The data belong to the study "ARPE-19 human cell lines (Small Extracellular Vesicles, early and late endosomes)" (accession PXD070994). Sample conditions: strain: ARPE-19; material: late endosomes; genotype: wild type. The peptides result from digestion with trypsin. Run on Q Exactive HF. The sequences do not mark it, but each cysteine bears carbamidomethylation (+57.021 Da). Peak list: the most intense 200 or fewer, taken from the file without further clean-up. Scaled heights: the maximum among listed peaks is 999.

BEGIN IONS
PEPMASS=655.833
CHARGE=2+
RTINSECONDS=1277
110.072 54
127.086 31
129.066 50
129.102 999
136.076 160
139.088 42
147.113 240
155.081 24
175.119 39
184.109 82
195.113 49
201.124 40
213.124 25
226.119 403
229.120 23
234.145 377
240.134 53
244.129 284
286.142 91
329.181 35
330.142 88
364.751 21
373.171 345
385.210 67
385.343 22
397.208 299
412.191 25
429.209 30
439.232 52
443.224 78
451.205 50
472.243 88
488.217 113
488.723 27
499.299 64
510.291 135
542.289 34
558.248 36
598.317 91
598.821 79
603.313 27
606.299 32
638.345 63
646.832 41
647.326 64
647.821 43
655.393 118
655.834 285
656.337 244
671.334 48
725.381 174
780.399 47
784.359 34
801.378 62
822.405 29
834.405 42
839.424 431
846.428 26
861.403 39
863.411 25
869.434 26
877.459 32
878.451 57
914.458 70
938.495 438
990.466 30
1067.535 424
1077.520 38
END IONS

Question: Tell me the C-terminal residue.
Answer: Lysine (K).

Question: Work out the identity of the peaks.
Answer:
mz,ion
147.113,y1
234.145,y2
397.208,y3
510.291,y4
638.345,y5
725.381,y6
839.424,y7
938.495,y8
1067.535,y9
598.317,y10^2
244.129,b2
373.171,b3
472.243,b4
801.378,b7
914.458,b8
1077.520,b9
129.102,y1-18
822.405,y7-17
226.119,b2-18
646.832,parent-18^2
647.326,parent-17^2
655.834,parent^2
201.124,int EV-28
229.120,int EV
329.181,int SQL
330.142,int NSQ
429.209,int VNSQ
443.224,int NSQL
136.076,Y immonium
598.821,y10^2 13C
656.337,parent^2 13C

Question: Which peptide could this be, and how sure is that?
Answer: DKEVNSQLYSK
Probability: 99%
Other contenders: none close

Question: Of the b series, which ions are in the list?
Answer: b2, b3, b4, b7, b8 and b9.

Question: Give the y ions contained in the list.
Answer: y1, y2, y3, y4, y5, y6, y7, y8, y9 and y10.

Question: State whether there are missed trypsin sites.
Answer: The peptide has 1, after K2.

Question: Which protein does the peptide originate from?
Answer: Probable phospholipid-transporting ATPase IIB (ATP9B, O43861), residues 208 to 218.